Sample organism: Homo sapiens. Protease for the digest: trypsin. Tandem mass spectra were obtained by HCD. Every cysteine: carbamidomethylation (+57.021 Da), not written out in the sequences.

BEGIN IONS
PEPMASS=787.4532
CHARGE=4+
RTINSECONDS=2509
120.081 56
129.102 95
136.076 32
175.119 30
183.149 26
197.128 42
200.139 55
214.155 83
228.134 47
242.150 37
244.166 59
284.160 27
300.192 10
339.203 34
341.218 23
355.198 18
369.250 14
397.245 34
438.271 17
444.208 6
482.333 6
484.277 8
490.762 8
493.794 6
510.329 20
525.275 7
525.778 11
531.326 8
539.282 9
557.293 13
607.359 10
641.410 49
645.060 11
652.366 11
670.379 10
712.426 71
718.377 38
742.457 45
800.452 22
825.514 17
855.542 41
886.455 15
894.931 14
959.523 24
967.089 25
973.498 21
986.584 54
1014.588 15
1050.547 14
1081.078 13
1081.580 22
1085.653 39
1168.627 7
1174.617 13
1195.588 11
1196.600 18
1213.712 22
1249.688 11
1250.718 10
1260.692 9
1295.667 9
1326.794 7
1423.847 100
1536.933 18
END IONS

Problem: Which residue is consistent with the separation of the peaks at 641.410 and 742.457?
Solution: The separation is 101.047, consistent with threonine (T) at residue mass 101.048.

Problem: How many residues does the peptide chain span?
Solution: It contains 28 residues.

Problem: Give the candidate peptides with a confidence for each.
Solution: QLPEKYSLPASPSVILPIQVMLTPLQKR
Certainty: high, 99%

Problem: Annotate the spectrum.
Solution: 136.076 imm(Y) | 175.119 y1 | 200.139 int(QV-CO) | 214.155 a2 | 228.134 int(QV) | 242.150 b2 | 284.160 int(PSV) | 300.192 int(SVI) | 339.203 b3 | 341.218 int(IQV) | 355.198 int(PEK) | 397.245 int(PSVI) | 438.271 int(PIQV) | 493.794 y8++ | 510.329 int(PSVIL) | 539.282 int(PASPSV) | 607.359 y10++ | 641.410 y5 | 645.060 y17+++ | 712.426 y12++ | 718.377 int(PEKYSL) | 742.457 y6 | 825.514 y14++ | 855.542 y7 | 959.523 b8 | 967.089 y17++ | 986.584 y8 | 1085.653 y9 | 1213.712 y10 | 1326.794 y11 | 1423.847 y12 | 1536.933 y13

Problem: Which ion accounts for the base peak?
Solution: m/z 1423.847 is due to y12, that is, the last 12 residues (PIQVMLTPLQKR), charge 1+.

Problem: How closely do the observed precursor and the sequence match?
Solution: From the calculated m/z, 787.4557, an error of -3.2 ppm follows.